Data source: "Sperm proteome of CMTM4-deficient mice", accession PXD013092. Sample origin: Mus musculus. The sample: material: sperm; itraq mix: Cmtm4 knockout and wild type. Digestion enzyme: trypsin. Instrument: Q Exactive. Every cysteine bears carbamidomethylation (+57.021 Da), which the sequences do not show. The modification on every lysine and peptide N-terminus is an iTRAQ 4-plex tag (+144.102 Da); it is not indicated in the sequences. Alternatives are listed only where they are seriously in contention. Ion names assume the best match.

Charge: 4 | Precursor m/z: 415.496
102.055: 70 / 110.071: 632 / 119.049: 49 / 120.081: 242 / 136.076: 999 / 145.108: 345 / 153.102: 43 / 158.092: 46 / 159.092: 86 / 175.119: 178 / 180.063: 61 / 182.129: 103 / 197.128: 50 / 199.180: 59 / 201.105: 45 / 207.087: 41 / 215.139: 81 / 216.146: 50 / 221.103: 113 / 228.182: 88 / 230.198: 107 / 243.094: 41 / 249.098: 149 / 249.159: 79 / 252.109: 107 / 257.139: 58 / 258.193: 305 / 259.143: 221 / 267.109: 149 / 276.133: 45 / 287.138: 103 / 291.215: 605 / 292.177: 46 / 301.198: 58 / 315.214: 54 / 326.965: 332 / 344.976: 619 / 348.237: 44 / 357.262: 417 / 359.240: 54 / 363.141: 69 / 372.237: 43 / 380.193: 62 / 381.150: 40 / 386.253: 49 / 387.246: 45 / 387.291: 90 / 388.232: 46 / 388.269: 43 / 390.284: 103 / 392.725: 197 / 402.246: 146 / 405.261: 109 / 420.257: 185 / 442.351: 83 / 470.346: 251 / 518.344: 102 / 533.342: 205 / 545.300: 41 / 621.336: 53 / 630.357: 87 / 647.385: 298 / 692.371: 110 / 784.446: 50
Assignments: y1 +K = 291.215, y2 +E = 420.257, y3 +L = 533.342, y4 +N = 647.385, y5 +H = 784.446, y5 2+ = 392.725, b1 +L = 258.193, b2 +V = 357.262, b3 +L = 470.346, y2-H2O = 402.246, y4-NH3 = 630.357, a1 = 230.198, a3 = 442.351, internal EH-H2O = 249.098, internal HN = 252.109, internal EH = 267.109, internal EHN-H2O = 363.141, internal LEH = 380.193, internal EHN = 381.150, Imm-E = 102.055, Imm-H = 110.071, Imm-Y = 136.076, whole tag = 145.108
Interpretation: LVLYLEHNLEK
Reliability: 90%
Runners-up: none found
Molecular formula: C72[13C]6H127N17[15N]2O20; Explained intensity: 59%; Backbone bonds with an ion: 8 of 10; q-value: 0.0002; From protein: Prosaposin (Psap, Q61207); Taxon: Mus musculus; Observed mass: 1657.955 Da